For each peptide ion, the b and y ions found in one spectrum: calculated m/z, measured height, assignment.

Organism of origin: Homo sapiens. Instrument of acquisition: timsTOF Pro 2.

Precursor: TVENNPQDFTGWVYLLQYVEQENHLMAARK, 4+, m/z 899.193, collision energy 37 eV
add_peak(599.311, 100) [y10++]
add_peak(858.928, 81) [y14++]
add_peak(794.899, 76) [y13++]
add_peak(1053.544, 64) [y17++]
add_peak(576.329, 63) [y5]
add_peak(1103.078, 63) [y18++]
add_peak(663.833, 60) [y11++]
add_peak(1197.616, 53) [y10]
add_peak(898.390, 52) [b8]
add_peak(1203.528, 52) [b11]
add_peak(558.252, 50) [b5]
add_peak(1275.152, 49) [y21++]
add_peak(1348.686, 48) [y22++]
add_peak(915.470, 47) [y15++]
add_peak(940.515, 45) [y8]
add_peak(655.305, 43) [b6]
add_peak(1224.628, 35) [y20++]
add_peak(1518.755, 35) [y25++]
add_peak(444.209, 34) [b4]
add_peak(330.166, 34) [b3]
add_peak(345.210, 34) [y6++]
add_peak(783.363, 30) [b7]
add_peak(713.367, 27) [y12++]
add_peak(972.012, 23) [y16++]
add_peak(1069.557, 22) [y9]
add_peak(1045.458, 22) [b9]
add_peak(1389.607, 20) [b12]
add_peak(1488.675, 11) [b13]

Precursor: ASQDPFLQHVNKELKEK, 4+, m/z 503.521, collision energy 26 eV
add_peak(683.396, 100) [y11++]
add_peak(862.970, 62) [y14++]
add_peak(626.854, 61) [y10++]
add_peak(805.457, 55) [y13++]
add_peak(756.930, 52) [y12++]
add_peak(987.583, 51) [y8]
add_peak(404.250, 46) [y3]
add_peak(646.377, 32) [y5]

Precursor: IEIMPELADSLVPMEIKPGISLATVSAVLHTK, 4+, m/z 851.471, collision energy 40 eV
add_peak(1046.595, 100) [y20++]
add_peak(826.438, 76) [b7]
add_peak(356.218, 64) [b3]
add_peak(513.801, 58) [y10++]
add_peak(613.859, 56) [y12++]
add_peak(755.441, 54) [y7]
add_peak(478.282, 52) [y9++]
add_peak(498.303, 50) [y4]
add_peak(1458.809, 48) [y28++]
add_peak(668.409, 47) [y6]
add_peak(487.258, 46) [b4]
add_peak(1096.130, 44) [y21++]
add_peak(932.549, 42) [y18++]
add_peak(243.134, 39) [b2]
add_peak(1132.599, 39) [b21++]
add_peak(1196.188, 39) [y23++]
add_peak(1226.710, 39) [y12]
add_peak(1152.672, 38) [y22++]
add_peak(1345.762, 38) [y26++]
add_peak(1026.594, 37) [y10]
add_peak(868.027, 36) [y17++]
add_peak(998.069, 36) [y19++]
add_peak(747.438, 36) [y15++]
add_peak(385.219, 28) [y3]
add_peak(1493.869, 28) [y15]
add_peak(1311.687, 28) [b12]
add_peak(713.354, 27) [b6]
add_peak(955.557, 26) [y9]
add_peak(1289.220, 26) [y25++]
add_peak(854.509, 26) [y8]
add_peak(670.401, 22) [y13++]
add_peak(597.372, 22) [y5]
add_peak(1139.678, 22) [y11]
add_peak(1099.534, 21) [b10]
add_peak(1212.618, 14) [b11]

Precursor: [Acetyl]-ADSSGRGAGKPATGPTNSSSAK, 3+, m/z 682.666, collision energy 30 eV
add_peak(559.278, 100) [y12++]
add_peak(549.270, 88) [b12++]
add_peak(475.233, 88) [y10++]
add_peak(914.925, 76) [b20++]
add_peak(616.269, 70) [b6]
add_peak(791.389, 65) [y8]
add_peak(929.444, 61) [b10]
add_peak(1097.533, 49) [b12]
add_peak(950.443, 48) [b21++]
add_peak(1117.548, 45) [y12]
add_peak(479.246, 34) [y5]
add_peak(949.458, 29) [y10]
add_peak(848.411, 28) [y9]
add_peak(744.327, 26) [b8]
add_peak(1020.496, 13) [y11]